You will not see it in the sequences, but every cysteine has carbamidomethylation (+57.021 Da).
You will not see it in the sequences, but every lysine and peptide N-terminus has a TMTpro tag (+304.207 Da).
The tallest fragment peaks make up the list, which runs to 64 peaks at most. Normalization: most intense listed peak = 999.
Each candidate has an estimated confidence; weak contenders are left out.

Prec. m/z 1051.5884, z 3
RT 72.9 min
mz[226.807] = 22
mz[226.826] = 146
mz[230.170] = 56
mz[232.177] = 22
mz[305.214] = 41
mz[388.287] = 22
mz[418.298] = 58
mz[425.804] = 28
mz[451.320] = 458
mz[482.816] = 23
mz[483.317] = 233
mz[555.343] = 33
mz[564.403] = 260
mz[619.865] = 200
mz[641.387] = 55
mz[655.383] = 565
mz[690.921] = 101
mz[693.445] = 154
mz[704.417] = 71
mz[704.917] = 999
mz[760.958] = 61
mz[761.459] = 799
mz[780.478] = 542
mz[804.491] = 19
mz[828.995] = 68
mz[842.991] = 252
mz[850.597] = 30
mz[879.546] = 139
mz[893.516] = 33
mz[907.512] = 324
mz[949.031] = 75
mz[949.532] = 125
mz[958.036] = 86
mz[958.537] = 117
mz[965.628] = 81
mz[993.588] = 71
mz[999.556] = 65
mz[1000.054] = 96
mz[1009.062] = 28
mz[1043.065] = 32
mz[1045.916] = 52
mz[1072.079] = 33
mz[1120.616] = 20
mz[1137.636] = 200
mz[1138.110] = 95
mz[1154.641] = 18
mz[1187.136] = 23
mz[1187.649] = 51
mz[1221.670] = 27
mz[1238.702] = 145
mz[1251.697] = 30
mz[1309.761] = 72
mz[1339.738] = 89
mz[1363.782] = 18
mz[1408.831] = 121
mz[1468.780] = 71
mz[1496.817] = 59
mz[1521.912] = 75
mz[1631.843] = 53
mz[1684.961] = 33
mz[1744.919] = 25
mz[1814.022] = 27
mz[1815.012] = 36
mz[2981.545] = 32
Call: LKDGSEAVLYETTSGNVSEIK - 99%
Mods: only the fixed ones; Calculated monoisotopic mass: 3151.7434 Da; Error: -0.0 ppm; Intensity explained: 85%; Protein's organism: Bdellovibrio bacteriovorus; Precursor neutral mass: 3151.743 Da
Ions assigned:
- 451.320: y1
- 564.403: y2
- 693.445: y3
- 780.478: y4
- 879.546: y5
- 993.588: y6
- 1137.636: y8
- 1339.738: y10
- 1468.780: y11
- 1631.843: y12
- 1744.919: y13
- 418.298: b1
- 850.597: b2
- 425.804: b2 2+
- 965.628: b3
- 483.317: b3 2+
- 555.343: b5 2+
- 619.865: b6 2+
- 1309.761: b7
- 655.383: b7 2+
- 1408.831: b8
- 704.917: b8 2+
- 1521.912: b9
- 761.459: b9 2+
- 1684.961: b10
- 842.991: b10 2+
- 1814.022: b11
- 907.512: b11 2+
- 958.036: b12 2+
- 1187.136: b17 2+
- 1120.616: y8-NH3
- 1221.670: y9-NH3
- 949.031: b12-H2O 2+
- 999.556: b13-H2O 2+
- 1000.054: b13-NH3 2+
- 1043.065: b14-H2O 2+
- 1072.079: b15-NH3 2+
- 1045.916: precursor-NH3 3+
- 305.214: whole tag
- 949.532: b12-H2O 2+ iso1
- 958.537: b12 2+ iso1
- 1815.012: b11 iso1

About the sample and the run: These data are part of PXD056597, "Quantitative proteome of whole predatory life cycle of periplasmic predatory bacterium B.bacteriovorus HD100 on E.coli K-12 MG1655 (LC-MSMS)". The origin of the sample is Bdellovibrio bacteriovorus HD100. Conditions of this sample: strain: HD100 and K-12 MG1655; material: cell pellet; genotype: wild type; medium: Ca/HEPES buffer. Protease used: trypsin. Spectrometer: Orbitrap Fusion Lumos.